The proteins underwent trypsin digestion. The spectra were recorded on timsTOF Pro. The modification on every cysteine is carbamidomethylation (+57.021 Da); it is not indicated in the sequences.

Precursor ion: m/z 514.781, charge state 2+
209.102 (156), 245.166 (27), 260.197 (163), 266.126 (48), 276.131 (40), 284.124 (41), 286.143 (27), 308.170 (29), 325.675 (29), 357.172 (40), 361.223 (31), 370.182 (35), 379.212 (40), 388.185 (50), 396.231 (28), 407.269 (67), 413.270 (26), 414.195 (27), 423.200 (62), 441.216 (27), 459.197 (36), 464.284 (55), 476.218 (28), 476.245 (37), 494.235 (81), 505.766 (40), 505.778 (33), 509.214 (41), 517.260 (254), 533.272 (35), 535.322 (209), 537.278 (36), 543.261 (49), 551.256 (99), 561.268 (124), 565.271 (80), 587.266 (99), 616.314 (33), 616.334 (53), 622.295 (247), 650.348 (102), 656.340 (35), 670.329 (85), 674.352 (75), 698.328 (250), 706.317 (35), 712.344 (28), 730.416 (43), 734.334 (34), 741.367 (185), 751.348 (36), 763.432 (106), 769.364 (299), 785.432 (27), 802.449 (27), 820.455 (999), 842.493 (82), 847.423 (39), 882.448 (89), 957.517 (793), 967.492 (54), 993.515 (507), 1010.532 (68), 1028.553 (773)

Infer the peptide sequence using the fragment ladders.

The precursor appears at m/z 514.781 with charge 2+; its neutral mass is 1027.547 Da.

y series from the C-terminal end, starting value H2O + H+ (19.018):
y2 260.197: +241.179 = a gap that may be K + L/I (this step gives no order)
y3 407.269: +147.072 = F
y4 464.284: +57.015 = G
y5 535.322: +71.038 = A
y6 650.348: +115.026 = D
y7 763.432: +113.084 = L/I
y8 820.455: +57.023 = G
y9 957.517: +137.062 = H
Delta (MH+ - last y): 71.04 = A

The b-ion series, read from the N-terminus, with a start of 1.007 (one proton):
b2 209.102: +208.095 = a gap that may be A + H (this step gives no order)
b3 266.126: +57.024 = G
b4 379.212: +113.086 = L/I
b5 494.235: +115.023 = D
b6 565.271: +71.036 = A
b7 622.295: +57.024 = G
b8 769.364: +147.069 = F
b9 882.448: +113.084 = L/I
MH+ minus water minus the last b ion: 128.10 = K

Spectrum assigned to AHGLDAGFLK (calc. 1027.545 Da). The masses do not tell L from I, so that choice is not read from the ladders.

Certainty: 0.99
Explained peaks:
820.455: y8
957.517: y9
1028.553: prec
769.364: b8
622.295: b7
535.322: y5
741.367: a8
260.197: y2
209.102: b2
763.432: y7
650.348: y6
882.448: b9
494.235: b5
565.271: b6
407.269: y3
423.200: int(HGLD)
464.284: y4
266.126: b3
379.212: b4
276.131: int(AGF)
751.348: b8-18
537.278: a6
505.778: prec-18^2
308.170: int(HGL)
325.675: y6^2
476.218: b5-18
802.449: y8-18